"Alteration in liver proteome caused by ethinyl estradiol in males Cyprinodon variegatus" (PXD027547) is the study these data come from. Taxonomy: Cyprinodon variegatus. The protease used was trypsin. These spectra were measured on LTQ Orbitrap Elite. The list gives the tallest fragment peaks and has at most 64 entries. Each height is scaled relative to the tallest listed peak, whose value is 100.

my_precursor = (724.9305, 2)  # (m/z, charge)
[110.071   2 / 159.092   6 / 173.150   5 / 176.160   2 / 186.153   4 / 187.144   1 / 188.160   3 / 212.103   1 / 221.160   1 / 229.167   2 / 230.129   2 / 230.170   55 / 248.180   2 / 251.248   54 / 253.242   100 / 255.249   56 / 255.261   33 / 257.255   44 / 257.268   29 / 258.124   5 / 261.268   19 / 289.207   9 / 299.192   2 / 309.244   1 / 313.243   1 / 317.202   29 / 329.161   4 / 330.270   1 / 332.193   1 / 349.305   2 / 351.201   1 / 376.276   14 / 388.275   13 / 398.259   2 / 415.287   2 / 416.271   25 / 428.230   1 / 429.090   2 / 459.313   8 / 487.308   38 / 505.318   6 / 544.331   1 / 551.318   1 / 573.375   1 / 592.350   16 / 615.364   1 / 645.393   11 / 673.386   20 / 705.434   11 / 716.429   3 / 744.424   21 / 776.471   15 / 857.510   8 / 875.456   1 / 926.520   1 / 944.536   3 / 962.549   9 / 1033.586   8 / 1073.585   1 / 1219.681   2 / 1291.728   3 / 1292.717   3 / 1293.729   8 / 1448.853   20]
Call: [TMT6plex]-SVAWALSEK[TMT6plex] 99%
Modifications: a TMT 6/10/11-plex tag on the N-terminus and a TMT 6/10/11-plex tag on K9 | Molecular formula: C61[13C]8H111N13[15N]2O18 | Precursor mass error: +1.6 ppm | Explained intensity: 47% | Backbone bonds with an ion: 8 of 8 | Source protein: Hemoglobin subunit alpha-B-like (A0A3Q2FW46) | Protein positions: 133-141 | Taxon: Cyprinodon variegatus | Order not fixed by the main ion series: none
Assignments:
tag ion 230.17
b3 487.31
b1 317.20
b2 416.27
b5 744.42
b4 673.39
p 1448.85
y3 592.35
y5 776.47
y1 376.28
a2 388.28
y4 705.43
a4 645.39
y6 962.55
a1 289.21
a3 459.31
b6 857.51
y7 1033.59
y2 505.32
immonium W 159.09
internal AWA 329.16
b7 944.54
a5 716.43
b2-H2O 398.26
internal VAWA 428.23
b8 1073.59